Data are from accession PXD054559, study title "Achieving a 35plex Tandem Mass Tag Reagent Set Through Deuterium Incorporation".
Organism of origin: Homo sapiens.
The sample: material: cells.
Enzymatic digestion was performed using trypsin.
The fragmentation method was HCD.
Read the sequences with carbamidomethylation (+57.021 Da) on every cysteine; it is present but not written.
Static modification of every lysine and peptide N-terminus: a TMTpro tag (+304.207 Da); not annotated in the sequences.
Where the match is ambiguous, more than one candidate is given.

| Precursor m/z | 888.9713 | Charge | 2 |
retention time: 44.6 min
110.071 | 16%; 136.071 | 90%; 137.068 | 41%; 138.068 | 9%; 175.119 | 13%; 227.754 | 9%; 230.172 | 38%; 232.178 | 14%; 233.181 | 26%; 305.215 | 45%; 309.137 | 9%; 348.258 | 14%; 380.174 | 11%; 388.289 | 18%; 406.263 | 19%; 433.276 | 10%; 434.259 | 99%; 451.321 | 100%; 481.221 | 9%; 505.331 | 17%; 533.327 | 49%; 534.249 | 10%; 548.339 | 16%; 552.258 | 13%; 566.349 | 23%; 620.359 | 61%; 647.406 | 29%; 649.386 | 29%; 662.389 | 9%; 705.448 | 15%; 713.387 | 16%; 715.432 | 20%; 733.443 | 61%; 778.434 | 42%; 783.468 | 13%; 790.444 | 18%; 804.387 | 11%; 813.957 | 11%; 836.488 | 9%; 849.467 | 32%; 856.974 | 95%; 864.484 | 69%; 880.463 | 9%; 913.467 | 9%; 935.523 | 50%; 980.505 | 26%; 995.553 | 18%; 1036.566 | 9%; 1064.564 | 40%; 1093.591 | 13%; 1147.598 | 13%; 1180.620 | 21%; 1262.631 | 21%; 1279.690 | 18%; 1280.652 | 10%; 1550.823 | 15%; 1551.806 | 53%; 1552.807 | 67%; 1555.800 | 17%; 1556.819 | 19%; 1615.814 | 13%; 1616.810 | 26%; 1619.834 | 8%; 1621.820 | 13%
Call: EVSLMAEM(+15.99)DK
Posterior probability: 99%
Elemental formula: C63[13C]14H131N13[15N]4O25S2; Precursor mass error: -0.8 ppm; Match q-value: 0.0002; Observed mass: 1775.928 Da
Matched peaks:
ion	m/z
whole tag	305.215
a1	406.263
b1	434.259
y1	451.321
a2	505.331
b2	533.327
y2-18	548.339
y2	566.349
b3	620.359
y3-64	649.386
a4	705.448
y3	713.387
b4-18	715.432
b4	733.443
y4-64	778.434
a5	836.488
y5-64	849.467
prec-64^2	856.974
b5	864.484
prec-17^2	880.463
y5	913.467
b6	935.523
y6-64	980.505
a7	1036.566
b7	1064.564
y7-64	1093.591
b8-64	1147.598
y8-64	1180.620
b9-64	1262.631
y9-64	1279.690